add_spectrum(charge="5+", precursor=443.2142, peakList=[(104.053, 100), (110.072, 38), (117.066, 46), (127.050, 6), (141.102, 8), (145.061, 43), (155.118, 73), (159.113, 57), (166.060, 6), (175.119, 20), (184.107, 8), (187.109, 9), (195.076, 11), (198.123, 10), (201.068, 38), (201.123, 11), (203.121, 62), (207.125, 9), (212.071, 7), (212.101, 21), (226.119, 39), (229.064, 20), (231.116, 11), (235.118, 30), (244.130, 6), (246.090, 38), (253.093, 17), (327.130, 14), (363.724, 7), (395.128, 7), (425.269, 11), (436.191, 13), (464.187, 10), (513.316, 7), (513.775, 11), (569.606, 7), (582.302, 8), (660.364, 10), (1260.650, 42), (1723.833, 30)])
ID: GSVMNPNDHPHGGGEGRAPIGR
Match probability: 90%
Other candidates: none
Mods: none; Chemical formula: C90H142N34O30S; Theoretical neutral mass: 2211.0352 Da; Share of listed intensity explained: 75%; Bond coverage: 9 of 21; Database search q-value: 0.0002; Source protein: Large ribosomal subunit protein uL2 (rplB, P42919); Protein positions: 222-243
Peak assignments: y1 at 175.119, y5 at 513.316, y7 2+ at 363.724, y11 2+ at 513.775, y12 2+ at 582.302, y13 at 1260.650, y17 at 1723.833, b2 at 145.061, b3 at 244.130, b2-H2O at 127.050, b3-H2O at 226.119, a2 at 117.066, internal SV-CO at 159.113, internal NP-CO at 184.107, internal SV at 187.109, internal VM-CO at 203.121, internal HP-CO at 207.125, internal NP at 212.101, internal VM at 231.116, internal HP at 235.118, internal MN at 246.090, internal DH at 253.093, internal PND at 327.130, internal PNDH at 464.187, imm M at 104.053, imm H at 110.072

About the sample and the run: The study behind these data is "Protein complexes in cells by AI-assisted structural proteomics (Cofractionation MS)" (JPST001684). Species sampled: Bacillus subtilis subsp. subtilis str. 168. Conditions of this sample: strain: 168. Digested with trypsin. For these measurements the instrument was Q Exactive.